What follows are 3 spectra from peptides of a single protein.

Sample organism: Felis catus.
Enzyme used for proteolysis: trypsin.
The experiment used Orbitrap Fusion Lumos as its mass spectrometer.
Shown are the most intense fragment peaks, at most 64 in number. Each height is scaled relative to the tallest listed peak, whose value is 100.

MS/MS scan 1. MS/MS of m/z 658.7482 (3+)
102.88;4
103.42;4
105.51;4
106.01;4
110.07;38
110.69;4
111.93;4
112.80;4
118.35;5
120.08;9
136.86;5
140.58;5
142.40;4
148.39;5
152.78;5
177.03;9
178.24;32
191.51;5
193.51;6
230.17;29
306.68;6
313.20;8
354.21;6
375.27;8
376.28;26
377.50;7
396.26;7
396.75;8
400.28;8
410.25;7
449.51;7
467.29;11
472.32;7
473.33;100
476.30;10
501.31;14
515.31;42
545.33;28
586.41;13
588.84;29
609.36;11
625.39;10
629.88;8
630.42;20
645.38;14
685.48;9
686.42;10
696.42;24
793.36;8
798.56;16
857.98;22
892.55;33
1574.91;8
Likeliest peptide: (+229.16)-VAPQAPVHFLVIPK(+229.16), probability 99%
What each peak is: 110.07 is immonium H, 120.08 is immonium F, 230.17 is cleaved tag, 376.28 is y1+, 400.28 is b2+, 473.33 is y2+, 515.31 is b8++, 586.41 is y3+, 588.84 is b9++, 625.39 is b4+, 645.38 is b10++, 685.48 is y4+, 696.42 is b5+, 798.56 is y5+, 892.55 is b7+

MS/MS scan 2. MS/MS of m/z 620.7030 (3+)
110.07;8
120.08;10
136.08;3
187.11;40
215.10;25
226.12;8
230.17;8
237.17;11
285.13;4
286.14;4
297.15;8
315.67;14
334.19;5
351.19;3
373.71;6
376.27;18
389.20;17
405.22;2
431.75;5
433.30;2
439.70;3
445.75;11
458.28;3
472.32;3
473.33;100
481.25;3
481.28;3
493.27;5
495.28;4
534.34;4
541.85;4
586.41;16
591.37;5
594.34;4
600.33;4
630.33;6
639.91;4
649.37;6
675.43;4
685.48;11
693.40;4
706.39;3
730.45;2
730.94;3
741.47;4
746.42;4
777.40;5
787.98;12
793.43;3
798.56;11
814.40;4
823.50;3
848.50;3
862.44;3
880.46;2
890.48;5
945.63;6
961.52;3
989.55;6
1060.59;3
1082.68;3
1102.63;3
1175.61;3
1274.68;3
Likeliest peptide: DVAPQAPVHFLVIPK(+229.16), probability 99%
What each peak is: 110.07 is immonium H, 120.08 is immonium F, 187.11 is a2+, 215.10 is b2+, 226.12 is internal PQ, 230.17 is cleaved tag, 237.17 is y2++, 285.13 is internal HF, 286.14 is b3+, 297.15 is internal APQ, 334.19 is internal PVH, 376.27 is y1+, 405.22 is internal APVH, 473.33 is y2+, 481.25 is internal PVHF, 493.27 is internal PQAPV, 541.85 is y7++, 586.41 is y3+, 594.34 is internal PVHFL, 630.33 is internal PQAPVH, 639.91 is y9++, 675.43 is y10++, 685.48 is y4+, 693.40 is internal PVHFLV, 730.94 is y11-NH3++, 787.98 is y12++, 798.56 is y5+, 823.50 is y13++, 945.63 is y6+, 1082.68 is y7+, 1175.61 is b11+, 1274.68 is b12+

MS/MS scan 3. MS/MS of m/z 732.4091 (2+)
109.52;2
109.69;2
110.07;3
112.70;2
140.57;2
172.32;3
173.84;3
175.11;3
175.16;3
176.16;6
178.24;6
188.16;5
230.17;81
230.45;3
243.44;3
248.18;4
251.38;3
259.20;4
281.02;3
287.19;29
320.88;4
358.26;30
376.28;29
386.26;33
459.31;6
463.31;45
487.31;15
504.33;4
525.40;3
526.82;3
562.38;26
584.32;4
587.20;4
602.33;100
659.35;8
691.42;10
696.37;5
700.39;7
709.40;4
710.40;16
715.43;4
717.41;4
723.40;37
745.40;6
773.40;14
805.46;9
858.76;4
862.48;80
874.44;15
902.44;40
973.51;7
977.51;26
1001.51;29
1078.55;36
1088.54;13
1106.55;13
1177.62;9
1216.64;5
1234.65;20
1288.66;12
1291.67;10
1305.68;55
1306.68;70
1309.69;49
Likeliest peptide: (+229.16)-GVTDGNEVSK(+229.16), probability 99%
What each peak is: 230.17 is cleaved tag, 259.20 is a1+, 287.19 is b1+, 358.26 is a2+, 376.28 is y1+, 386.26 is b2+, 459.31 is a3+, 463.31 is y2+, 487.31 is b3+, 562.38 is y3+, 584.32 is b4-H2O+, 602.33 is b4+, 659.35 is b5+, 691.42 is y4+, 723.40 is p-H2O++, 745.40 is a6+, 773.40 is b6+, 805.46 is y5+, 862.48 is y6+, 874.44 is a7+, 902.44 is b7+, 973.51 is a8+, 977.51 is y7+, 1001.51 is b8+, 1078.55 is y8+, 1088.54 is b9+, 1177.62 is y9+

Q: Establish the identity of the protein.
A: HIT domain-containing protein (SPAG8, A0ABI7X542).

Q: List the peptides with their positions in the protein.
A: GVTDGNEVSK (65-74), DVAPQAPVHFLVIPK (112-126), VAPQAPVHFLVIPK (113-126).

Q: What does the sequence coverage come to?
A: Coverage by residue: 25 of 303 (8%).